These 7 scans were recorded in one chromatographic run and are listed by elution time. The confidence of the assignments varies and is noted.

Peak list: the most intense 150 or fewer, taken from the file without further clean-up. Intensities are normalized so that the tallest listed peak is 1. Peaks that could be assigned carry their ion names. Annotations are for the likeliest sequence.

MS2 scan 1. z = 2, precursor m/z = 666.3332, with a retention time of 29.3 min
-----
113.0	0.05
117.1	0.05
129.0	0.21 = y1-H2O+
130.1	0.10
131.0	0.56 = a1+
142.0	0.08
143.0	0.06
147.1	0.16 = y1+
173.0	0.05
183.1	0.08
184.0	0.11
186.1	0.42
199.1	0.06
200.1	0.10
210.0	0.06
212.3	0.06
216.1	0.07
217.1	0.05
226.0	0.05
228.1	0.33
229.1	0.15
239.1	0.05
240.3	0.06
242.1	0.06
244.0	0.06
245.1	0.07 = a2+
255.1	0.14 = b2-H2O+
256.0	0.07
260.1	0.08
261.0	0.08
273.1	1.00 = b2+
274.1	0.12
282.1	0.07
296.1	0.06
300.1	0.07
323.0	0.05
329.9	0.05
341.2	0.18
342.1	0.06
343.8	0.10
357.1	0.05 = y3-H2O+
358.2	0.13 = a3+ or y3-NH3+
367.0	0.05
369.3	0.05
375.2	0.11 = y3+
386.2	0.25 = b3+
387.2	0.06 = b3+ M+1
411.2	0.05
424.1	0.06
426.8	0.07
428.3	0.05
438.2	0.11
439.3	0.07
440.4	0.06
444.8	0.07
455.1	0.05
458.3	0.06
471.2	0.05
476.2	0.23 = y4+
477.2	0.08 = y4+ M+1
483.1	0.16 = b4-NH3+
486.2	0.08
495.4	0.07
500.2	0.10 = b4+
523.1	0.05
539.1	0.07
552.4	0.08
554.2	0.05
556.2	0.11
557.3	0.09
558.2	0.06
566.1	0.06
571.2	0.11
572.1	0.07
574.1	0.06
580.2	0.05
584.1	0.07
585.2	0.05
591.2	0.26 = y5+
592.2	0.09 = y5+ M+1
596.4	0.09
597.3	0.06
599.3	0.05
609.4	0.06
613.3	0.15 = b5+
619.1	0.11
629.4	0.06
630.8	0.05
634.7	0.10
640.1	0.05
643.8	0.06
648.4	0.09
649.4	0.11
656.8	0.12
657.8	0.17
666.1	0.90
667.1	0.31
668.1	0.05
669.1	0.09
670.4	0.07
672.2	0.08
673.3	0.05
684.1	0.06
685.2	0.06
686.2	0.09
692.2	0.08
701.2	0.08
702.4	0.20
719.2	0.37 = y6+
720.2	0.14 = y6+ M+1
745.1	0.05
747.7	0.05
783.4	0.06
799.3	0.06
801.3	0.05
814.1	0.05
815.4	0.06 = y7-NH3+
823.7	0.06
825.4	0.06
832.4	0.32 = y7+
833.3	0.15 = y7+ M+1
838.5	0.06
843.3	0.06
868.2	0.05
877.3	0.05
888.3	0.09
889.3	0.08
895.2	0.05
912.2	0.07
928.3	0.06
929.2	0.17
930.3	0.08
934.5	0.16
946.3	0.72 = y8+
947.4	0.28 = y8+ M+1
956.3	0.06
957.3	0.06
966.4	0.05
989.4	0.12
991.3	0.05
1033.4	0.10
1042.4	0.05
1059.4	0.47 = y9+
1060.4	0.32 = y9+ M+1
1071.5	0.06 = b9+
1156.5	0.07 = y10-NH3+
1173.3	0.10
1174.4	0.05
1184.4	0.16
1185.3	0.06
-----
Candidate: (+57.02)-TNINLQDTNNK (prob. 80%)

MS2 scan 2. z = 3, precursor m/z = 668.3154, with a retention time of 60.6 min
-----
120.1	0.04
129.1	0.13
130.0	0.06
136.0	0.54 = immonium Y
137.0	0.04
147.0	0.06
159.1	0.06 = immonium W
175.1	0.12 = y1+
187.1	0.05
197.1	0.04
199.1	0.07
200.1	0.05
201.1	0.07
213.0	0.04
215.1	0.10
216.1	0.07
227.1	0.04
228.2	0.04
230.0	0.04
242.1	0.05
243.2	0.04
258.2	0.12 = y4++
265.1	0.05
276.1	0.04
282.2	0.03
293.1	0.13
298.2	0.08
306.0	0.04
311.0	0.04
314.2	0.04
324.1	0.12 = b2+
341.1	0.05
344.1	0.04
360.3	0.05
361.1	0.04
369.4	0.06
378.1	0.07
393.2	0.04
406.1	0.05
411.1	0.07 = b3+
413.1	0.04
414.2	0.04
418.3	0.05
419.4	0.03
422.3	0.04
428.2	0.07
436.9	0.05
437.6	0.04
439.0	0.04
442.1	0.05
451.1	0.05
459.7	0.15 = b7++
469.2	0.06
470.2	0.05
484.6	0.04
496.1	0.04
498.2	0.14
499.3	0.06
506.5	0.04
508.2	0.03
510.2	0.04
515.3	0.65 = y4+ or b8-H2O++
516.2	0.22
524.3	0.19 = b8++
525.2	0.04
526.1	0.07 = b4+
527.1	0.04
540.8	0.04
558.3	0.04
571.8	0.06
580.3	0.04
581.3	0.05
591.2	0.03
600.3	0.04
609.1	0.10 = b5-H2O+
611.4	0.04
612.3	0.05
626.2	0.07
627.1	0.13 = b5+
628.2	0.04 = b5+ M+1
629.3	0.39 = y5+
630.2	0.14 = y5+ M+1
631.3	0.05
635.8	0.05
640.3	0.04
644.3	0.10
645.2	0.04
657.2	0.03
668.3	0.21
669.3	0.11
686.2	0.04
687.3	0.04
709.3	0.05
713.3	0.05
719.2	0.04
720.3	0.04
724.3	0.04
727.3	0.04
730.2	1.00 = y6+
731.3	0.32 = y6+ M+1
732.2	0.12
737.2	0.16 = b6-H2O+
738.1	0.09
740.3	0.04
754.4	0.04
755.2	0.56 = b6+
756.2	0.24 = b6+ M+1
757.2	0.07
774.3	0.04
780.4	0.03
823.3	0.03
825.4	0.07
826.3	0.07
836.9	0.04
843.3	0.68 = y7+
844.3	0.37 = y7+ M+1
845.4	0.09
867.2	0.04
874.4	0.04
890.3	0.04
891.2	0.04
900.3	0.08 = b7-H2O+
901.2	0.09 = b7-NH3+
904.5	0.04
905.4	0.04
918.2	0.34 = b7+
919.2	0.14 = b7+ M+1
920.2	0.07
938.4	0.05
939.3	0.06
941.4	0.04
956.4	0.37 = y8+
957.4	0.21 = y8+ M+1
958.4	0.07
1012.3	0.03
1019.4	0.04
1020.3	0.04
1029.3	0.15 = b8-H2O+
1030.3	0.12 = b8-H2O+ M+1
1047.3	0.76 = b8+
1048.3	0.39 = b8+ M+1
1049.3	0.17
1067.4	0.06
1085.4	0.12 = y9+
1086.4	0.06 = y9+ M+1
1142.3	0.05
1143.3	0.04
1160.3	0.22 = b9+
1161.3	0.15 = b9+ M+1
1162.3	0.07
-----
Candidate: EH(+57.02)SDTQYEILTNPGWR (prob. 45%); or E(+57.02)HSDTQYEILTNPGWR (prob. 25%); or (+57.02)-EHSDTQYEILTNPGWR (prob. 20%)

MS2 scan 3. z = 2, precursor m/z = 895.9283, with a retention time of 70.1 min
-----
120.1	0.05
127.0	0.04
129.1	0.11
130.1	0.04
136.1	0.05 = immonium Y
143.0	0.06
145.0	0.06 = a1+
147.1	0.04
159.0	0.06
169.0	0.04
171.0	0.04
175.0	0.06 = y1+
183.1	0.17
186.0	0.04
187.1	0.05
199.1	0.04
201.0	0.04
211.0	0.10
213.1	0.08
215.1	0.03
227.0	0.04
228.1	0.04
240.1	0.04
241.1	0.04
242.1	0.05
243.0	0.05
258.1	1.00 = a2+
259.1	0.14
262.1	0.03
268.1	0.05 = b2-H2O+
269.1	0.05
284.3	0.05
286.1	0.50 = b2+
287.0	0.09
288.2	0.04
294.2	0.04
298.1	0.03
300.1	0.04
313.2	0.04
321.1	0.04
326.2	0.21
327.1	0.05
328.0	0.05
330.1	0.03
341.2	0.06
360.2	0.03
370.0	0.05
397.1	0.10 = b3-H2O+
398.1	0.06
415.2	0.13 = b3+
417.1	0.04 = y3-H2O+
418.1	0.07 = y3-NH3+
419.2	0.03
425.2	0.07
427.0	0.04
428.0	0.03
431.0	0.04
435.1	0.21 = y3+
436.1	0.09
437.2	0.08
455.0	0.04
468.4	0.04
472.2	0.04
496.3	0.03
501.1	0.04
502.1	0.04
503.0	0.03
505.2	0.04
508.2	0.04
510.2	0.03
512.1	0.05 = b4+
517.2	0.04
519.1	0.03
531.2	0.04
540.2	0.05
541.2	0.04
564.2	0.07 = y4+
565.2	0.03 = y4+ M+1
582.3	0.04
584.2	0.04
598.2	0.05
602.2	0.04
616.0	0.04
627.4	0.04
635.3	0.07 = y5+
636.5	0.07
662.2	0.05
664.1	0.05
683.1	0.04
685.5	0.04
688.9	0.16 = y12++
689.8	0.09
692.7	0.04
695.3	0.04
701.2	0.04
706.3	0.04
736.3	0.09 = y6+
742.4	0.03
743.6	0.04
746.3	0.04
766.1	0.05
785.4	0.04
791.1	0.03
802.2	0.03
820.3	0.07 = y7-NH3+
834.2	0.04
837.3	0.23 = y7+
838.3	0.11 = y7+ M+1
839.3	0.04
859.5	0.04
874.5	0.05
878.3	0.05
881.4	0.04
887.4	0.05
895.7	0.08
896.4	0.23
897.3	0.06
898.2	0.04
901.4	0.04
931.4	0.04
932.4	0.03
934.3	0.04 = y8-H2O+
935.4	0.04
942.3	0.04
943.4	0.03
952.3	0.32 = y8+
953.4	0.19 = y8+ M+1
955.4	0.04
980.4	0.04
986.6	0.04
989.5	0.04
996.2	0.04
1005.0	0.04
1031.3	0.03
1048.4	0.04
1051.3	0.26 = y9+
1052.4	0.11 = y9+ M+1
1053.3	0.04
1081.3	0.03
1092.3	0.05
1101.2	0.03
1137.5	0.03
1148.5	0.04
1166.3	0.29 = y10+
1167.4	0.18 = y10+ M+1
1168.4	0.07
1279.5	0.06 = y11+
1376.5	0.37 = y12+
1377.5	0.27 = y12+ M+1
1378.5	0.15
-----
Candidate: D(+57.02)LEPLDVDTTAEPYR (prob. 40%); or (+57.02)-DLEPLDVDTTAEPYR (prob. 30%)

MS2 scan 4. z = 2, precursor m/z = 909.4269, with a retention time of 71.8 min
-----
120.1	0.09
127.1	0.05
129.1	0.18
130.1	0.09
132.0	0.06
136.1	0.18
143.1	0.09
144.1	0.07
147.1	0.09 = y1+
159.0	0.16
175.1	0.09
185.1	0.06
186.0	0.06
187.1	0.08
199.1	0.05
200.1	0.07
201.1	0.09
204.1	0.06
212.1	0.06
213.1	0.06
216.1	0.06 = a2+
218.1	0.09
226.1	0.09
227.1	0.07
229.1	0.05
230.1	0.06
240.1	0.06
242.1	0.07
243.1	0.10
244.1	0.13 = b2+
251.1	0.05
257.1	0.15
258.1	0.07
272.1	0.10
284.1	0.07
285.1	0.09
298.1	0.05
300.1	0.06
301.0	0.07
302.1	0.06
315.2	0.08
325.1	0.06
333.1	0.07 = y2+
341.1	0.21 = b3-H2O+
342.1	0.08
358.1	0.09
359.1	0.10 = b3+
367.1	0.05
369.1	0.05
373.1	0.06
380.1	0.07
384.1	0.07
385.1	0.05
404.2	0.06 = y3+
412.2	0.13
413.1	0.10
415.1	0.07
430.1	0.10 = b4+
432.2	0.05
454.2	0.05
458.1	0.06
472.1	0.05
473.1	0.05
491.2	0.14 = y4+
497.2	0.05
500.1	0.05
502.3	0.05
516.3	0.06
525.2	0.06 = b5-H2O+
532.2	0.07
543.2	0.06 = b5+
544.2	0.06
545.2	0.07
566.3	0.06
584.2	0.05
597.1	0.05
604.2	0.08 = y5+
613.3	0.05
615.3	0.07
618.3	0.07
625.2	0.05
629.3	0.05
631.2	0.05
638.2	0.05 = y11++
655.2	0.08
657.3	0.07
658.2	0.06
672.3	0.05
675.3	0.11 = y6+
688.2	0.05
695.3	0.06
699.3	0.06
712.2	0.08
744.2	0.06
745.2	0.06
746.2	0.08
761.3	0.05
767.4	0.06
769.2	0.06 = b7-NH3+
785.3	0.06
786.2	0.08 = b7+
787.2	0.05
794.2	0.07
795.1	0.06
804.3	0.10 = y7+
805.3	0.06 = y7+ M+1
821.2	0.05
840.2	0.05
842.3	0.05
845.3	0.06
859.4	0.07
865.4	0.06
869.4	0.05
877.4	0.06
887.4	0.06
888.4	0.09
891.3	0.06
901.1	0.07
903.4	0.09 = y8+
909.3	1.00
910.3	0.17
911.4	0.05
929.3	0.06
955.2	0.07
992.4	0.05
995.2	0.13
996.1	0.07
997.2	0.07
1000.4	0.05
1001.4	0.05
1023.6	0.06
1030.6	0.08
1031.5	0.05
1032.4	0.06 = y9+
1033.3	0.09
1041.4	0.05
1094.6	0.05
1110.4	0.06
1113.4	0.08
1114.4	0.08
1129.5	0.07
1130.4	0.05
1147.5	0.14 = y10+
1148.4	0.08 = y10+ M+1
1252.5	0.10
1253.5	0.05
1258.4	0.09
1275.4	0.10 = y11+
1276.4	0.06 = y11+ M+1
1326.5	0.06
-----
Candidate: ENDALQDEVEALSAE(+57.02)K (prob. 70%)

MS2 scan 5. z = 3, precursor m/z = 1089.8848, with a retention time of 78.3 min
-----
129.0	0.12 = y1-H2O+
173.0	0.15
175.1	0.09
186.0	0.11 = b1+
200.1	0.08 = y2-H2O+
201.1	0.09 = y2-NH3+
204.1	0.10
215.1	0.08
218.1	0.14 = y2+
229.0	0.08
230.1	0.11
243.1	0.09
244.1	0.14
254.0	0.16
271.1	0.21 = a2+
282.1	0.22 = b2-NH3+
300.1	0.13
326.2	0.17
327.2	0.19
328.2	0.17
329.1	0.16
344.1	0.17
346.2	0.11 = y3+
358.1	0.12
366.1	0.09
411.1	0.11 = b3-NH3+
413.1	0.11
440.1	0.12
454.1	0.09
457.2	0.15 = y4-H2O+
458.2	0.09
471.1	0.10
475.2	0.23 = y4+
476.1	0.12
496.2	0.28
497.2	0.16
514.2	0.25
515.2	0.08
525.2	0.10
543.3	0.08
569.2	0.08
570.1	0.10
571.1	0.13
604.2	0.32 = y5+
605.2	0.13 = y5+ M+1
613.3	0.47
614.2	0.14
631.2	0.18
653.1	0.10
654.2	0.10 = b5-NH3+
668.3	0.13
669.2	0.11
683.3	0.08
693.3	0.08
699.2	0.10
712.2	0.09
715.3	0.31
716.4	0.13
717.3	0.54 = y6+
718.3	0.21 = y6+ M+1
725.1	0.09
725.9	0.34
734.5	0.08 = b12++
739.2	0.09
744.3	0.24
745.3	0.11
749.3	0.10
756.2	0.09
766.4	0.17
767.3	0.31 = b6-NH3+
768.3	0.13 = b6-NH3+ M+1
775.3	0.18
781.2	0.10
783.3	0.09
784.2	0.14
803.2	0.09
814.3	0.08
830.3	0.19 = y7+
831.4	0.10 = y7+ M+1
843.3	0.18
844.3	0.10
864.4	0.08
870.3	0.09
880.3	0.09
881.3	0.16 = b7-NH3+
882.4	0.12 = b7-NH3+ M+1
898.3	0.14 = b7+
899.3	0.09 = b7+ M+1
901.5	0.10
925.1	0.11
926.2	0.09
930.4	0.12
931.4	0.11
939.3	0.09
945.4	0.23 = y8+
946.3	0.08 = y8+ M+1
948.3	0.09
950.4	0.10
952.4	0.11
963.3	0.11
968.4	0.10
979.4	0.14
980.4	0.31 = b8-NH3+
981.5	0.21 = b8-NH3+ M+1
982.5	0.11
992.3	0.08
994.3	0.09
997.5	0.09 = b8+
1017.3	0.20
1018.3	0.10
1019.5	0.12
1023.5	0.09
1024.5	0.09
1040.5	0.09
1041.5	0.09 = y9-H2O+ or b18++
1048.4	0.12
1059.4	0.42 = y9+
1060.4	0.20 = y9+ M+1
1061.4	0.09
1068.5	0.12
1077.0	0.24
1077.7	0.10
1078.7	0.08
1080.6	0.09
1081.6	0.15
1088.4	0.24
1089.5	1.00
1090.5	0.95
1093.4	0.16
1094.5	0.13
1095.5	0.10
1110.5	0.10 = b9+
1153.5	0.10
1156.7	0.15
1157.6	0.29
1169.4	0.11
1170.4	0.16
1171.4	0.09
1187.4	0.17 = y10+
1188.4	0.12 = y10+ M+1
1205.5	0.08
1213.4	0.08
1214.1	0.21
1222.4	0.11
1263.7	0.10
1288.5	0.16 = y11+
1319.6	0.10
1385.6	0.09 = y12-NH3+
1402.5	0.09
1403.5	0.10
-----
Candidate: (+57.02)-QLEDKINVLENNVGELNTQNDILEEQAK (prob. 20%); or QLE(+57.02)DKINVLENNVGELNTQNDILEEQAK (prob. 10%)

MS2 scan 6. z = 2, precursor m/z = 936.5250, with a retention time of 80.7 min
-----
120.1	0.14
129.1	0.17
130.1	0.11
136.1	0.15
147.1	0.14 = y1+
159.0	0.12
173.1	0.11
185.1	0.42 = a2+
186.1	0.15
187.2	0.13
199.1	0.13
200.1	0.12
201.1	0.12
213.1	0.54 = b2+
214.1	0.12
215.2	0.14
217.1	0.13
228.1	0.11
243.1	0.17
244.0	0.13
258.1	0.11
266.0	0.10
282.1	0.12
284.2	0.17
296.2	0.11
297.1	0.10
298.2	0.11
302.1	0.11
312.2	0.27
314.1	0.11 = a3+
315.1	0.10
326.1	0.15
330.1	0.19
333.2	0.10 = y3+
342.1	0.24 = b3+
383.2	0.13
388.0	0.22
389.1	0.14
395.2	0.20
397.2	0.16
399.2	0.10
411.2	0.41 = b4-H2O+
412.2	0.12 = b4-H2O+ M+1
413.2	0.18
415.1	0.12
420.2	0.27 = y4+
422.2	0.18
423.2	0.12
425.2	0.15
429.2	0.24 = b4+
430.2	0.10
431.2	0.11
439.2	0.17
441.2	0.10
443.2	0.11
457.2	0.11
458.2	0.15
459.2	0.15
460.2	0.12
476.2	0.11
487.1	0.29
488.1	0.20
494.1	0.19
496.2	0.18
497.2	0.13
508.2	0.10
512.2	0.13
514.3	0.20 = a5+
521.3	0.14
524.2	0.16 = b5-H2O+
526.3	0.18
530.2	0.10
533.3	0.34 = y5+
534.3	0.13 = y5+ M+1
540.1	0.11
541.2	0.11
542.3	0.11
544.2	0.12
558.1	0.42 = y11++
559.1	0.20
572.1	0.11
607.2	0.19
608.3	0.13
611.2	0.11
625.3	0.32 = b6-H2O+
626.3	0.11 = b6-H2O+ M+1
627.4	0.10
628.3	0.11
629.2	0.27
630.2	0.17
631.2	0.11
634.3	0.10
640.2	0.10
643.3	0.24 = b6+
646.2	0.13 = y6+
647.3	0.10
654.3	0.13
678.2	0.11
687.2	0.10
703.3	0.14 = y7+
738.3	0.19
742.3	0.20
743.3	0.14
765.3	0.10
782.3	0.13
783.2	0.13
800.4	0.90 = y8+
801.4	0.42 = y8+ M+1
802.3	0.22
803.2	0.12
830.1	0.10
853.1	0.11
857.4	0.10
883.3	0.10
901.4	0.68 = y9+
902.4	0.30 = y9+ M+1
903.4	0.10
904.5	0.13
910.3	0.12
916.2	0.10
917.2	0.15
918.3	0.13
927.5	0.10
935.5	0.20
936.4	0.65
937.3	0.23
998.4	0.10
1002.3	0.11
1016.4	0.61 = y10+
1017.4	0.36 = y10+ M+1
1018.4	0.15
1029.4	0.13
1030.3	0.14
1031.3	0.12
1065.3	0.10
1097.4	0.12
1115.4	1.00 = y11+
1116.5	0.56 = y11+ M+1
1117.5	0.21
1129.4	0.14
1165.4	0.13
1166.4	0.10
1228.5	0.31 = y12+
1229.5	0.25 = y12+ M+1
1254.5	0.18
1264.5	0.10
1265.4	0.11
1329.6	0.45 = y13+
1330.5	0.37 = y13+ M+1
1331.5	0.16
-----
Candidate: VLESITIVDTPGILSGEK via the M+1 peak (prob. 99%)
Modified residues: none
Matched intensity: 40%
Residues whose order the peaks leave open: V1-L2, G16-E17

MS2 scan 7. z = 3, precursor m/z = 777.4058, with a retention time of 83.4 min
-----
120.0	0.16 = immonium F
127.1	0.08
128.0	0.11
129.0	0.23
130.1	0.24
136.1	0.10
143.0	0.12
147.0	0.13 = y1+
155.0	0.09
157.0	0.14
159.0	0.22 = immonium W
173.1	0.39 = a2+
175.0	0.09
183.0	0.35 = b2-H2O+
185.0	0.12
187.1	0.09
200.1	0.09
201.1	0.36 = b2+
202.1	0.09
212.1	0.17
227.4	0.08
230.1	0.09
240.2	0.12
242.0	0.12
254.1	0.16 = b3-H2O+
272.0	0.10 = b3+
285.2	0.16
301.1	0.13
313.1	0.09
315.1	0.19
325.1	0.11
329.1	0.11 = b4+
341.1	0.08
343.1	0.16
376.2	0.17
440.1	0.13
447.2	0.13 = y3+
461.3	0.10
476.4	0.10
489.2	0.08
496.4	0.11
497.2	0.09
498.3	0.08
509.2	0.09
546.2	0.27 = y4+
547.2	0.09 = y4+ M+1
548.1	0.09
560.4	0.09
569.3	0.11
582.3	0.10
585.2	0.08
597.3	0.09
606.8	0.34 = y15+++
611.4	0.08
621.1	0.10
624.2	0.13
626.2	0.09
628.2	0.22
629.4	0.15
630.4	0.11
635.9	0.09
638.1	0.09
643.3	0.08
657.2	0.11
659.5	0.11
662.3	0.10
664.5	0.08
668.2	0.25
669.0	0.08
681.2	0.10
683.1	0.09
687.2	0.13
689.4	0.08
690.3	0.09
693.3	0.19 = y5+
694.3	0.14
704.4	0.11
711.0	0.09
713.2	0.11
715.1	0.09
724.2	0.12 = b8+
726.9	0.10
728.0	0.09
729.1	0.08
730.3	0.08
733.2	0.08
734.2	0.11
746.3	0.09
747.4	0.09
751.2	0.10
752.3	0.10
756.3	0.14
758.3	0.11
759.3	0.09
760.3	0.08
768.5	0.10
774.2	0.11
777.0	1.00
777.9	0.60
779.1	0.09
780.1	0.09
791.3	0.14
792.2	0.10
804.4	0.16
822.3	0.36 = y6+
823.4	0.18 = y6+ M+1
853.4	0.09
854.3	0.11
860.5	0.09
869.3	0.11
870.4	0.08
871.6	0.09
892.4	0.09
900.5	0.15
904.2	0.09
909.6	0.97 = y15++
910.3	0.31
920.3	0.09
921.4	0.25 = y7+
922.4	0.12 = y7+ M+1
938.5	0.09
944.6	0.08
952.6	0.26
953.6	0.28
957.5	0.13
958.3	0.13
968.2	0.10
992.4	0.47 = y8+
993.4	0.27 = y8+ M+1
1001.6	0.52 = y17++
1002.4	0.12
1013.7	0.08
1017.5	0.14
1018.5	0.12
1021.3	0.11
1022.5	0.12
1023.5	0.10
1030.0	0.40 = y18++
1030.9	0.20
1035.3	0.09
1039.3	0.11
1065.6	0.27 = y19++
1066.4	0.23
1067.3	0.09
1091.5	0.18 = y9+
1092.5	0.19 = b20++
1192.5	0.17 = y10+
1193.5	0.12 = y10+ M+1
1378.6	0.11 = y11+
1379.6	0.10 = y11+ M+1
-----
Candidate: VTAGPSPNLDWTVAVEFVD(+57.02)KK (prob. 60%); or VTAGPSPNLDWTVAVEFVDK(+57.02)K (prob. 10%)

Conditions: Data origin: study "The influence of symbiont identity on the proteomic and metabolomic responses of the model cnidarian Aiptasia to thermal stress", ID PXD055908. The specimen is from Exaiptasia diaphana. Recorded for this sample: material: host tissue fraction (symbionts removed). Protease for the digest: trypsin. Instrument: Orbitrap Fusion Lumos (fragmentation by HCD). Fragment tolerance: 0.5 m/z.